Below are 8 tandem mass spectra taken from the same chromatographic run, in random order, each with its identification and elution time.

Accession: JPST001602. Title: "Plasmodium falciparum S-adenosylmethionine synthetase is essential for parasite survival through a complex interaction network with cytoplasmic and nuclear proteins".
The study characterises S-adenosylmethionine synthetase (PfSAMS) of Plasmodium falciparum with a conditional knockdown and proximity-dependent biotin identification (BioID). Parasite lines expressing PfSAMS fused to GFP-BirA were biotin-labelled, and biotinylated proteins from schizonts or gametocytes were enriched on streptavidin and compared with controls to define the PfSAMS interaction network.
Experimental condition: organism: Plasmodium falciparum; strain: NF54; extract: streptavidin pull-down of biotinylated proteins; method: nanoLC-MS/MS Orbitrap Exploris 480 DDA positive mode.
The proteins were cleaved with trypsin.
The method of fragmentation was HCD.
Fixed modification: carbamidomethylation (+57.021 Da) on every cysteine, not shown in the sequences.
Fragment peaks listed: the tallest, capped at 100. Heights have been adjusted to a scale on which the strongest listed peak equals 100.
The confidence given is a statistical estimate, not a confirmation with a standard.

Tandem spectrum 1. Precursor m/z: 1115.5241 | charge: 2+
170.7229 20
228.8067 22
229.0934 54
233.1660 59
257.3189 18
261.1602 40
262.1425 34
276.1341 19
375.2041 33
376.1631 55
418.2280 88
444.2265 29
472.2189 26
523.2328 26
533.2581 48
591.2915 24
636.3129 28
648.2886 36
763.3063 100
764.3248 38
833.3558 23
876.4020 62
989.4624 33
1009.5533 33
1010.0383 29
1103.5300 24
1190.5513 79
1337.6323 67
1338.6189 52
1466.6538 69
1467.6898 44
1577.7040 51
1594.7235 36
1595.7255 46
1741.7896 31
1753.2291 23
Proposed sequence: IFNNFQEFSNLLDDDGVDK [0.99]
Peaks accounted for:
262.1425 y2+
418.2280 y4+
533.2581 y5+
648.2886 y6+
763.3063 y7+
876.4020 y8+
989.4624 y9+
1103.5300 y10+
1190.5513 y11+
1337.6323 y12+
1466.6538 y13+
1594.7235 y14+
1741.7896 y15+
261.1602 b2+
375.2041 b3+
636.3129 b5+
1577.7040 y14-NH3+
472.2189 b4-NH3+
233.1660 a2+
229.0934 NN internal
276.1341 FQ internal
376.1631 FNN internal
523.2328 FNNF internal
1595.7255 y14+ M+1
Recorded at 41.3 min

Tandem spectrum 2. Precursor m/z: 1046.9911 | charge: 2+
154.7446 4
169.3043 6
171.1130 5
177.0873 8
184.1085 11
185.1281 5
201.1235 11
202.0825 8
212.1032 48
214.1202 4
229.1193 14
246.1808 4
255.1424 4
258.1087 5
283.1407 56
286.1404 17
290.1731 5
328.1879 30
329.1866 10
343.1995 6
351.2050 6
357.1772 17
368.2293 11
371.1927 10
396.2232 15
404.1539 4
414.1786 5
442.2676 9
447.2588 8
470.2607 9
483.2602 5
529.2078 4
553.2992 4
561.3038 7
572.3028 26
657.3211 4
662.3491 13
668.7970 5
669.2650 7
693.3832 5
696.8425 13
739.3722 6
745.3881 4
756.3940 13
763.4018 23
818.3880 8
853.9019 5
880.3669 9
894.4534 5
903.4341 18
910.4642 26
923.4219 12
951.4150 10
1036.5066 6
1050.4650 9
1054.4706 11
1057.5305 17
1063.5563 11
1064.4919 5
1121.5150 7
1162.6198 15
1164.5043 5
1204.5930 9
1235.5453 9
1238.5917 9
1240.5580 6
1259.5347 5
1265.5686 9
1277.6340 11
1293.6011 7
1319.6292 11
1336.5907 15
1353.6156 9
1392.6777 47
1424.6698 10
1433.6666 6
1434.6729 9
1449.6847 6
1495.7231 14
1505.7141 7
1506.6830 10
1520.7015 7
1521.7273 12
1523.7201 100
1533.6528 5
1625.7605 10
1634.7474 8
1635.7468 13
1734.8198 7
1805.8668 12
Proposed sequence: IDVMNSNDFFFTTNSNVK [0.99]
Peaks accounted for:
246.1808 y2+
447.2588 y4+
561.3038 y5+
662.3491 y6+
763.4018 y7+
910.4642 y8+
1057.5305 y9+
1204.5930 y10+
1319.6292 y11+
1433.6666 y12+
1520.7015 y13+
1634.7474 y14+
229.1193 b2+
328.1879 b3+
343.1995 y3-NH3+
745.3881 y7-H2O+
201.1235 a2+
1434.6729 y12+ M+1
1635.7468 y14+ M+1
Recorded at 36.5 min

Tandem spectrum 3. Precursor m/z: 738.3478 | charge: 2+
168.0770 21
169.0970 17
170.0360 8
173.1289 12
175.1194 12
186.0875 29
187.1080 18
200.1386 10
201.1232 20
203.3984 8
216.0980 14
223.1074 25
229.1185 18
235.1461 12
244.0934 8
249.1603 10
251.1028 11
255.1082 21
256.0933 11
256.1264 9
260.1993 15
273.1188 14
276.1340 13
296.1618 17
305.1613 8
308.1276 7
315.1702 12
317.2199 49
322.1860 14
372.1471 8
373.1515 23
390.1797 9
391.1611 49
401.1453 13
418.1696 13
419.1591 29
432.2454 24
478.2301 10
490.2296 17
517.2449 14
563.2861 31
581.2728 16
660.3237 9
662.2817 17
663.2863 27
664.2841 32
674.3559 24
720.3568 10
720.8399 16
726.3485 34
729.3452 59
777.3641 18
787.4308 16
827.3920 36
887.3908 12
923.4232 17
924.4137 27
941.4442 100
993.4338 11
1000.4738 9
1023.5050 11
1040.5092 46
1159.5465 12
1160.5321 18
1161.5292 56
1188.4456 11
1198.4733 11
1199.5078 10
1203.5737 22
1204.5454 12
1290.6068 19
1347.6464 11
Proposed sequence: QGSYVNTYMDGLK [0.99]
Peaks accounted for:
260.1993 y2+
317.2199 y3+
432.2454 y4+
563.2861 y5+
726.3485 y6+
827.3920 y7+
941.4442 y8+
1040.5092 y9+
1203.5737 y10+
1290.6068 y11+
186.0875 b2+
273.1188 b3+
923.4232 y8-H2O+
924.4137 y8-NH3+
168.0770 b2-H2O+
255.1082 b3-H2O+
256.0933 b3-NH3+
418.1696 b4-H2O+
419.1591 b4-NH3+
517.2449 b5-H2O+
1198.4733 b11-H2O+
729.3452 parent-H2O++
216.0980 NT internal
223.1074 SY-CO internal
251.1028 SY internal
478.2301 YVNT internal
Recorded at 27.7 min

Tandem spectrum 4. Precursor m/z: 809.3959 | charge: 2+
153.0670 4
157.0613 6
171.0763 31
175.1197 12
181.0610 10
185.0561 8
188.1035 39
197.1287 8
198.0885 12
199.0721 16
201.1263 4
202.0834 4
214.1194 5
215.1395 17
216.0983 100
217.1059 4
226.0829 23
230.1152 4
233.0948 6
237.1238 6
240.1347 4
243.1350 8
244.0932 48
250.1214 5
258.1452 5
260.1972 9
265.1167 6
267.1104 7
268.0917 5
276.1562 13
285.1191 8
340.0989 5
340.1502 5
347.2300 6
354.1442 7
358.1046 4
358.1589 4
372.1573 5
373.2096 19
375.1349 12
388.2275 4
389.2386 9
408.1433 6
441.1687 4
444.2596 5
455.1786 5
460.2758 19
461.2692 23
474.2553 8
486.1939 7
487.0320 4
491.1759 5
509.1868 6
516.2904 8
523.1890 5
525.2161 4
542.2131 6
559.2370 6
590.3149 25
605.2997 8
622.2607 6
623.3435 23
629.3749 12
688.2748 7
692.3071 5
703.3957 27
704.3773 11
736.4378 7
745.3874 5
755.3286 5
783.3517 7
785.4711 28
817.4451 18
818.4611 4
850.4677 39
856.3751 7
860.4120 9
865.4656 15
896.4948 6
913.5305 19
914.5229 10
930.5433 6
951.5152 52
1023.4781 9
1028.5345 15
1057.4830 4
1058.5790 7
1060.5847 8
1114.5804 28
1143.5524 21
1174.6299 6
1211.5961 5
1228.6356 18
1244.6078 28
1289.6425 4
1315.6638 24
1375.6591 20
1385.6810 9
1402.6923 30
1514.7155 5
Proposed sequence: NTSSNYTFLENSLK [0.99]
Peaks accounted for:
260.1972 y2+
347.2300 y3+
461.2692 y4+
590.3149 y5+
703.3957 y6+
850.4677 y7+
951.5152 y8+
1114.5804 y9+
1315.6638 y11+
1402.6923 y12+
216.0983 b2+
1211.5961 y10-NH3+
198.0885 b2-H2O+
199.0721 b2-NH3+
285.1191 b3-H2O+
486.1939 b5-H2O+
188.1035 a2+
Probably mixed in: NEMTDYEIYAIEK, charge 2, m/z 809.87; its peaks: b2+ 244.0932, y2+ 276.1562, b3+ 375.1349, y3+ 389.2386, y4+ 460.2758, y5+ 623.3435, y7+ 865.4656, y8+ 1028.5345, y9+ 1143.5524, y10+ 1244.6078
Recorded at 30.4 min

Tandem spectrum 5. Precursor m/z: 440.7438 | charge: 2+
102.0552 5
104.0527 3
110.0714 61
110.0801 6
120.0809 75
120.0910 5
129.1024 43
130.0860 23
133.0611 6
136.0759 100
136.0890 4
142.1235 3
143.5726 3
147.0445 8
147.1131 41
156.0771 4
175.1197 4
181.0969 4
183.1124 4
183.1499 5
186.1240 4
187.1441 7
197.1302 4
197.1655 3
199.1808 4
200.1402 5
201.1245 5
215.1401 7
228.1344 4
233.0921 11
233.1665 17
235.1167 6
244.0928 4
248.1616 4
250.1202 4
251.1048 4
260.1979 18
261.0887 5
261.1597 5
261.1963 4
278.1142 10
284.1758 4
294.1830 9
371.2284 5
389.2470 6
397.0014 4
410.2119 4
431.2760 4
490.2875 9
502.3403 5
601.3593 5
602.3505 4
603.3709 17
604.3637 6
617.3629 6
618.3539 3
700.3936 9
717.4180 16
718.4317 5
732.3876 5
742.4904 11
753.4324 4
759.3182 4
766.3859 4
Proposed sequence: YNLTELK [0.99]
Peaks accounted for:
147.1131 y1+
260.1979 y2+
490.2875 y4+
603.3709 y5+
717.4180 y6+
278.1142 b2+
129.1024 y1-H2O+
130.0860 y1-NH3+
371.2284 y3-H2O+
700.3936 y6-NH3+
261.0887 b2-NH3+
250.1202 a2+
102.0552 imm. E
136.0759 imm. Y
Recorded at 24.2 min

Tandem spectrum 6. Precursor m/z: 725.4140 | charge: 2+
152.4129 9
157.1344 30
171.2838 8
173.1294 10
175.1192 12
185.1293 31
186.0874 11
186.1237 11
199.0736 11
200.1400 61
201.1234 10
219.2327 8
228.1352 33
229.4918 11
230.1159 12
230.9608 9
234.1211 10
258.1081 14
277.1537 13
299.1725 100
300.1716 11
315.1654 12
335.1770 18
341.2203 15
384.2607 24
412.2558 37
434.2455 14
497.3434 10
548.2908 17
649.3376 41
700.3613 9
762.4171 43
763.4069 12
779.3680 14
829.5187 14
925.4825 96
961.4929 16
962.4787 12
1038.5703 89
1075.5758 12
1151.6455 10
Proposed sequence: LANILYITNVGMK [0.99]
Peaks accounted for:
335.1770 y3+
434.2455 y4+
548.2908 y5+
649.3376 y6+
762.4171 y7+
925.4825 y8+
1038.5703 y9+
1151.6455 y10+
185.1293 b2+
299.1725 b3+
412.2558 b4+
157.1344 a2+
384.2607 a4+
186.0874 AN internal
200.1400 NI-CO internal
228.1352 NI internal
277.1537 LY internal
315.1654 TNV internal
341.2203 NIL internal
Recorded at 37.4 min

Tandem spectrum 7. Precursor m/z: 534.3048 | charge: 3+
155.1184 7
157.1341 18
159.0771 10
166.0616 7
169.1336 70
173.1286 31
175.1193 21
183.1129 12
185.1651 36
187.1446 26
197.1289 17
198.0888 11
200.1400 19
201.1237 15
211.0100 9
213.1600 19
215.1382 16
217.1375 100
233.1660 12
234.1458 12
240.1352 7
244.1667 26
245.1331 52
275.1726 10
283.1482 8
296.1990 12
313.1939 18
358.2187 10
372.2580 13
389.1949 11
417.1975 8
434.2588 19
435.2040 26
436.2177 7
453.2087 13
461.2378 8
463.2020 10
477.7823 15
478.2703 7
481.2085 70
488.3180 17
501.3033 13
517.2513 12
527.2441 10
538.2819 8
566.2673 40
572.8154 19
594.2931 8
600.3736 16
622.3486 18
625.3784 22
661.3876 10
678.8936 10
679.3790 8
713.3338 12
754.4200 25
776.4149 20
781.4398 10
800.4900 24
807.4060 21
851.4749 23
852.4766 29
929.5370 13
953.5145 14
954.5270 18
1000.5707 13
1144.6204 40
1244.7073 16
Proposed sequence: IMLVGSAESLVEKPK [0.99]
Peaks accounted for:
244.1667 y2+
372.2580 y3+
501.3033 y4+
600.3736 y5+
800.4900 y7+
929.5370 y8+
1000.5707 y9+
1144.6204 y11+
572.8154 y11++
622.3486 y12++
678.8936 y13++
245.1331 b2+
358.2187 b3+
679.3790 b13++
217.1375 a2+
Probably mixed in: AHGSNVFLDGGLSLSK, charge 3, m/z 534.62; its peaks: y2+ 234.1458, y4+ 434.2588, b6+ 566.2673, y7+ 661.3876, b7+ 713.3338, y8+ 776.4149
Recorded at 30.8 min

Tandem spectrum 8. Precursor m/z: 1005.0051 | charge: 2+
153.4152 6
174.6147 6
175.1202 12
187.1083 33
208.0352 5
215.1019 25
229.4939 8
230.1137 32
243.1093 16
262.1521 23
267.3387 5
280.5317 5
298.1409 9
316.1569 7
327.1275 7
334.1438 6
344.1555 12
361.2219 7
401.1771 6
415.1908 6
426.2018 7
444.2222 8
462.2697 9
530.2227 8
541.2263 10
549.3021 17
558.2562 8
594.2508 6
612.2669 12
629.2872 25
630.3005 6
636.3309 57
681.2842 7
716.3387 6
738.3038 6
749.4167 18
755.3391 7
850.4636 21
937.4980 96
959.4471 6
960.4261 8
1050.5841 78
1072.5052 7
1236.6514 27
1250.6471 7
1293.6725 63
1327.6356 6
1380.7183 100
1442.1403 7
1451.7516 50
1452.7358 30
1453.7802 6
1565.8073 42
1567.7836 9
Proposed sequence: DVTQNASGWISTISSTVSR [0.99]
Peaks accounted for:
175.1202 y1+
262.1521 y2+
361.2219 y3+
462.2697 y4+
549.3021 y5+
636.3309 y6+
749.4167 y7+
850.4636 y8+
937.4980 y9+
1050.5841 y10+
1236.6514 y11+
1293.6725 y12+
1380.7183 y13+
1451.7516 y14+
1565.8073 y15+
215.1019 b2+
558.2562 b5+
629.2872 b6+
1072.5052 b10+
298.1409 b3-H2O+
426.2018 b4-H2O+
541.2263 b5-NH3+
612.2669 b6-NH3+
755.3391 b8-H2O+
187.1083 a2+
230.1137 TQ internal
243.1093 QN internal
344.1555 TQN internal
401.1771 QNAS internal
444.2222 SGWI internal
Recorded at 38.0 min